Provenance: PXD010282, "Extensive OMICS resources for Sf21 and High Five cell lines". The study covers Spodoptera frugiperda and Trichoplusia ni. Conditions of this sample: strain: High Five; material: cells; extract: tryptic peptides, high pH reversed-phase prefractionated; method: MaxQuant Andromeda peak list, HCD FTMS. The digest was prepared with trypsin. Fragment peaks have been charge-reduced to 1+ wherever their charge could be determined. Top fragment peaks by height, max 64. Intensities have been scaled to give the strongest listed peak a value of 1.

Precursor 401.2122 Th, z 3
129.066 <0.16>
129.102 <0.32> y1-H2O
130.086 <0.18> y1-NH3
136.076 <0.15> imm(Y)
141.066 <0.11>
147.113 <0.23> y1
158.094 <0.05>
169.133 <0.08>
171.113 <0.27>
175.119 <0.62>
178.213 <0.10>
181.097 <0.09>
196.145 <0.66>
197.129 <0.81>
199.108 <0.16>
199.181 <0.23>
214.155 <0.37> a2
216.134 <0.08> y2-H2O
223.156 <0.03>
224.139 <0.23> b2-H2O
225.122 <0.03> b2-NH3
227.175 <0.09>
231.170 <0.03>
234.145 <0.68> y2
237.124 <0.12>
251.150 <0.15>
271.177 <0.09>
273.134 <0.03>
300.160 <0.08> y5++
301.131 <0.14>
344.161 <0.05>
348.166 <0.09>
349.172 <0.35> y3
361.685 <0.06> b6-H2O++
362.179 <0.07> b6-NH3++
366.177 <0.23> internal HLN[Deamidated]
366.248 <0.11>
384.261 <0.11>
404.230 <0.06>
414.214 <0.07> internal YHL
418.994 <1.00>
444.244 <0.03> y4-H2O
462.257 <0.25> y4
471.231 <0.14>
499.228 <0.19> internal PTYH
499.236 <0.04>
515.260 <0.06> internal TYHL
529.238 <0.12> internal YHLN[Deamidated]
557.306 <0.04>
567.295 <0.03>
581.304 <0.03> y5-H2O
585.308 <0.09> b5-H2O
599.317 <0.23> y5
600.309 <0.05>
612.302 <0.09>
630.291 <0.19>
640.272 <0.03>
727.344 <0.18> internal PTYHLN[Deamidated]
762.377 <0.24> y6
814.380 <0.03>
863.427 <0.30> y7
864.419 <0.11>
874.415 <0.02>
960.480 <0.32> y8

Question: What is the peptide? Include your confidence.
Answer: QLPTYHLN[Deamidated]SK (prob. 0.99)

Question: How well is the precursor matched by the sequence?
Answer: Taking 401.2119 as the calculated m/z, the error equals +0.7 ppm.

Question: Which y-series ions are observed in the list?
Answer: y1, y2, y3, y4, y5, y6, y7 and y8.